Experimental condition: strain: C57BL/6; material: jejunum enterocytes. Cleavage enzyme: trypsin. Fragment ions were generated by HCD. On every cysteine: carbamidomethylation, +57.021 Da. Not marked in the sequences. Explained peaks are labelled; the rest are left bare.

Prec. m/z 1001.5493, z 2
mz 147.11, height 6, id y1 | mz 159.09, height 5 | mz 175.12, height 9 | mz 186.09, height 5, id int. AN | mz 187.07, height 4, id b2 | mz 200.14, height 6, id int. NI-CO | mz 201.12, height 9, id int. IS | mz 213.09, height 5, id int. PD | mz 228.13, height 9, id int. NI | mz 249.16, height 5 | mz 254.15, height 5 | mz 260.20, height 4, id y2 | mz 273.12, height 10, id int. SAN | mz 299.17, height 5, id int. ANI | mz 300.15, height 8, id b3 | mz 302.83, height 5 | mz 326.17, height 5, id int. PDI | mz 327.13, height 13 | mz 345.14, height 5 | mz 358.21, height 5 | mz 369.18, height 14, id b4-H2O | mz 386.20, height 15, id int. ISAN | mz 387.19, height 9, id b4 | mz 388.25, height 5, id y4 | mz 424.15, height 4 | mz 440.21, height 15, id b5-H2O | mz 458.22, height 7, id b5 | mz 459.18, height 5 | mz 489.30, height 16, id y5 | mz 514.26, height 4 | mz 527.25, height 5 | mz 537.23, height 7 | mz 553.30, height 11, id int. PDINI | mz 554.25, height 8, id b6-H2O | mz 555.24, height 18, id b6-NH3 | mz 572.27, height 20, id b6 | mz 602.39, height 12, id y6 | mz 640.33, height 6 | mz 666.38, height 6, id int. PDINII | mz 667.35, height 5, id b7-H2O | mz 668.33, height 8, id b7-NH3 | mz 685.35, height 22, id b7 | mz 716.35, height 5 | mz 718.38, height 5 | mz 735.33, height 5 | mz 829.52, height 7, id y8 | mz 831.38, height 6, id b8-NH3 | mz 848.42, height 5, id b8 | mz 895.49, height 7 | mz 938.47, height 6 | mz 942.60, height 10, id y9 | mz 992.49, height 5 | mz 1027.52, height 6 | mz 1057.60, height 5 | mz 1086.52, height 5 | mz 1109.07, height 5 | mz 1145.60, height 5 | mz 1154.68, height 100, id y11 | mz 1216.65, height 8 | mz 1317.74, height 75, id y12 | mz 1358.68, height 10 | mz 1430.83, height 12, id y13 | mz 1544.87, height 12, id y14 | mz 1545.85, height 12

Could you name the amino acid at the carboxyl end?
The residue is lysine (K).

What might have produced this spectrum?
ADISANIYPDINIITGALK (99%)

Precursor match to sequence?
+2.9 ppm, based on a calculated m/z of 1001.5464.